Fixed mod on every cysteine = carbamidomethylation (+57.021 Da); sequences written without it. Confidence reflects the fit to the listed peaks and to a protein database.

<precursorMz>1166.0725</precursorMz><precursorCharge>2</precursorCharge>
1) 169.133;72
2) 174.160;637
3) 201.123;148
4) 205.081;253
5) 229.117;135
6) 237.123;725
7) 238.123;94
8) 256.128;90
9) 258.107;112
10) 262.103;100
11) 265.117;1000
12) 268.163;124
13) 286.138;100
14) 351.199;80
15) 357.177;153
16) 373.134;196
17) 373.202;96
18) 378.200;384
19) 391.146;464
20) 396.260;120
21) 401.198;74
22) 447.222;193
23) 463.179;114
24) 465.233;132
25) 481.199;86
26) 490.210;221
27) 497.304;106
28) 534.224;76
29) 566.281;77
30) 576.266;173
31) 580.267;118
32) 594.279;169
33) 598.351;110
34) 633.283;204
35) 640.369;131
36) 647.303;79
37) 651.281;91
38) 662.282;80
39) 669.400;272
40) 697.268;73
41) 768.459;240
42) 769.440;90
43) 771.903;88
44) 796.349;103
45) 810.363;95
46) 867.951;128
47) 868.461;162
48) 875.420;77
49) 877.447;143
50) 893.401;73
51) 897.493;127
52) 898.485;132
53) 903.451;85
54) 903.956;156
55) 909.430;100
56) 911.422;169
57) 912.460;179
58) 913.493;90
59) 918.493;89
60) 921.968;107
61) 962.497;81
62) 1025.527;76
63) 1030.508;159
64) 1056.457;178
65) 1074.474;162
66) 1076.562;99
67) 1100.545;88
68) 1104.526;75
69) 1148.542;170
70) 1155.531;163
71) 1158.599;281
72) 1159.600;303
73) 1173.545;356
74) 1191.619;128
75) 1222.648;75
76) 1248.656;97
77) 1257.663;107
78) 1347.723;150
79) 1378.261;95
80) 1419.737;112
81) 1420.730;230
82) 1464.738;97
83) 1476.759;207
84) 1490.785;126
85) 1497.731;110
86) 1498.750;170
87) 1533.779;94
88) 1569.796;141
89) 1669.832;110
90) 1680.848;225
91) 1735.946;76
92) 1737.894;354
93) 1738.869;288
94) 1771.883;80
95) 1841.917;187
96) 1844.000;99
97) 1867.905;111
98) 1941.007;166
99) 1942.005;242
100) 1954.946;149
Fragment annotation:
| m/z | ion |
|---|---|
| 201.123 | int(LS) |
| 205.081 | y2 |
| 229.117 | int(VE) |
| 237.123 | a2 |
| 258.107 | int(EGA) |
| 262.103 | y3 |
| 265.117 | b2 |
| 268.163 | int(PVA) |
| 286.138 | int(VEG) |
| 357.177 | int(AVEG) |
| 373.134 | y4-H2O |
| 378.200 | b3 |
| 391.146 | y4 |
| 396.260 | int(KPVA) |
| 447.222 | b4-H2O |
| 465.233 | b4 |
| 490.210 | y5 |
| 566.281 | a5 |
| 576.266 | b5-H2O |
| 594.279 | b5 |
| 633.283 | b6-H2O |
| 877.447 | b16-NH3++ |
| 893.401 | b8-H2O |
| 911.422 | b8 |
| 912.460 | b17-H2O++ |
| 962.497 | b18-NH3++ |
| 1030.508 | y11 |
| 1056.457 | b9-H2O |
| 1074.474 | b9 |
| 1155.531 | b10-H2O |
| 1158.599 | y12 |
| 1159.600 | y12 M+1 |
| 1173.545 | b10 |
| 1257.663 | y13 |
| 1420.730 | y14 |
| 1669.832 | b15 |
| 1680.848 | y16 |
| 1841.917 | b17 |
| 1941.007 | b18 |
| 1942.005 | b18 M+1 |
Proposed sequence: TYLSEGPYYVKPVATTAVEGAD
How sure: almost certain, 99%
Modifications: none | Formula: C106H159N23O36 | Calculated mass: 2330.1318 Da | Precursor mass error: -0.6 ppm | Bonds covered: 14 of 21 | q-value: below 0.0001 | Order not fixed by the main ion series: T1-Y2, P7-Y8, P12-T15, T16-A17, A21-D22

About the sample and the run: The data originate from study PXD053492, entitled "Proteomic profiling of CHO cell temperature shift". The biological material was derived from Cricetulus griseus. Proteins were cut into peptides with trypsin. For these measurements the instrument was Orbitrap Eclipse and fragmentation was done by HCD.